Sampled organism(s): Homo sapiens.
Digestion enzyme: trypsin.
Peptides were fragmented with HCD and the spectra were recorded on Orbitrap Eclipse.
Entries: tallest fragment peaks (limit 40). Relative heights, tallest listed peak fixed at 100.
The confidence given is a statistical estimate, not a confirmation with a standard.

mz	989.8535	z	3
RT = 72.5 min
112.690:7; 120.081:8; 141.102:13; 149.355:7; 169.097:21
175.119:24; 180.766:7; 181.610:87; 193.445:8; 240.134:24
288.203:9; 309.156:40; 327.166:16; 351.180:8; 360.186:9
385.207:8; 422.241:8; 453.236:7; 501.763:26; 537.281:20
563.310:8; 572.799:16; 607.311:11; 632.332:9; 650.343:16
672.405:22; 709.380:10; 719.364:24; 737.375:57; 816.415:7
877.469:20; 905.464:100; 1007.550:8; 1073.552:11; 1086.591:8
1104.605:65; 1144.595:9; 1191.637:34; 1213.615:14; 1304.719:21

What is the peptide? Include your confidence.
[TMTpro]-GNSSSPAPAASITSMLSPSFTPTSVIR
Certainty: firm

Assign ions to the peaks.
120.081 F immonium; 141.102 internal-PA-CO; 169.097 internal-PA; 175.119 y1; 240.134 internal-APA; 288.203 y2; 327.166 internal-PAAS; 385.207 internal-LSPS; 563.310 b3; 632.332 b4-H2O; 650.343 b4; 672.405 y6; 709.380 y13-H2O^2+; 719.364 b5-H2O; 737.375 b5; 816.415 b6-H2O; 877.469 a7; 905.464 b7; 1007.550 y9; 1073.552 b9; 1086.591 y10-H2O; 1104.605 y10; 1144.595 b10; 1191.637 y11; 1213.615 b11-H2O; 1304.719 y12

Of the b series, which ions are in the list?
b3, b4, b5, b7, b9 and b10.

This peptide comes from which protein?
Eukaryotic translation initiation factor 4E transporter (EIF4ENIF1, Q9NRA8), residues 677 to 703.